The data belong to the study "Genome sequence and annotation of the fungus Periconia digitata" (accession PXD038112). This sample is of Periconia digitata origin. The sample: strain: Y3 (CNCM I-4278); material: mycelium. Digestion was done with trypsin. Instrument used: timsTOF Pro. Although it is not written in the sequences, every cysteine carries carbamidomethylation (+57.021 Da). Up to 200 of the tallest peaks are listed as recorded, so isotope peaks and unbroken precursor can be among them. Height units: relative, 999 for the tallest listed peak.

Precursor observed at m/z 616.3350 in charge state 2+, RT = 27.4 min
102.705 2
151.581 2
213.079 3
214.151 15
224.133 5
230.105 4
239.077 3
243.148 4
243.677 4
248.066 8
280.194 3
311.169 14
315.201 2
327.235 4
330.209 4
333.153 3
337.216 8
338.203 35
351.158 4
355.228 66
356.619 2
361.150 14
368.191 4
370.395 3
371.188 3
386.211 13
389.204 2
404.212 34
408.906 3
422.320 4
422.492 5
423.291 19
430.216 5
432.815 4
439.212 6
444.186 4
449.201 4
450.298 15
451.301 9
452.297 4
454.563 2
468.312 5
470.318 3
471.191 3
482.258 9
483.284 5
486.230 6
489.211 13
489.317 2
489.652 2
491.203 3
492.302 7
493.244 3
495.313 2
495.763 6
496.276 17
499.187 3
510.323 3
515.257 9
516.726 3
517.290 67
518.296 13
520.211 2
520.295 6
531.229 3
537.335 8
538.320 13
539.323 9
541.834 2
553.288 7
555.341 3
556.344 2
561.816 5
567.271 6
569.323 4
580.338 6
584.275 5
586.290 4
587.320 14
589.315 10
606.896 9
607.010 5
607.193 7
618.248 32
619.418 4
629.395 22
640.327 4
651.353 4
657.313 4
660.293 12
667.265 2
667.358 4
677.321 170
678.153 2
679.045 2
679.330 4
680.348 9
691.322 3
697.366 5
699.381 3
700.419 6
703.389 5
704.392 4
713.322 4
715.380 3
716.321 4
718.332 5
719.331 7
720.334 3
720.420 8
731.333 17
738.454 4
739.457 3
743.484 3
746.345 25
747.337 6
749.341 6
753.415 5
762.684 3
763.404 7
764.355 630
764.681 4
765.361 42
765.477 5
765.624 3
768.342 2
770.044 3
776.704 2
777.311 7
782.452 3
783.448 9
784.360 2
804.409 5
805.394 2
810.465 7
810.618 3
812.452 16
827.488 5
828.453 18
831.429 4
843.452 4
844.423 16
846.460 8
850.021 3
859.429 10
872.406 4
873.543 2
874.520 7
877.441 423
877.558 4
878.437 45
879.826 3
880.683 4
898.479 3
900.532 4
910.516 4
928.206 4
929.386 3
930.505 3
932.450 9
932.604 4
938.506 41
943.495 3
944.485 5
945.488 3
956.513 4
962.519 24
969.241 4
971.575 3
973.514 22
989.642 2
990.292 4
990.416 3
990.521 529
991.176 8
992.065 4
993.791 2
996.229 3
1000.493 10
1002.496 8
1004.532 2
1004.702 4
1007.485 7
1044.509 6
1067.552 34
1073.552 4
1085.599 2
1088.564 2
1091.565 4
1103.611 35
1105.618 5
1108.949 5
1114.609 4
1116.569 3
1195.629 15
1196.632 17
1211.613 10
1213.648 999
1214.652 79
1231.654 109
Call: QLLLSCIQEK
Certainty: 0.99
PTMs: only the fixed ones
Elemental formula: C53H94N14O17S
Theoretical neutral mass: 1230.6642 Da
Bonds covered: 8 of 9
Peak assignments:
214.151,a2
248.066,int(SC)
327.235,a3
337.216,b3-H2O
338.203,b3-NH3
355.228,b3
361.150,int(LSC)
371.188,int(IQE)
404.212,y3
430.216,y7-H2O 2+
450.298,b4-H2O
451.301,b4-H2O M+1
468.312,b4
489.211,int(SCIQ)
495.763,y8 2+
517.290,y4
518.296,y4 M+1
537.335,b5-H2O
538.320,b5-NH3
539.323,b5-NH3 M+1
555.341,b5
556.344,b5 M+1
660.293,y5-NH3
677.321,y5
697.366,b6-H2O
715.380,b6
746.345,y6-H2O
747.337,y6-NH3
764.355,y6
765.361,y6 M+1
828.453,b7
859.429,y7-H2O
877.441,y7
878.437,y7 M+1
938.506,b8-H2O
956.513,b8
973.514,y8-NH3
990.521,y8
1067.552,b9-H2O
1085.599,y9-H2O
1103.611,y9
1231.654,precursor
Likely also present: AAEFDAIVAQAK (2+), giving y6 629.395, b7 718.332, y9 962.519, y10 1091.565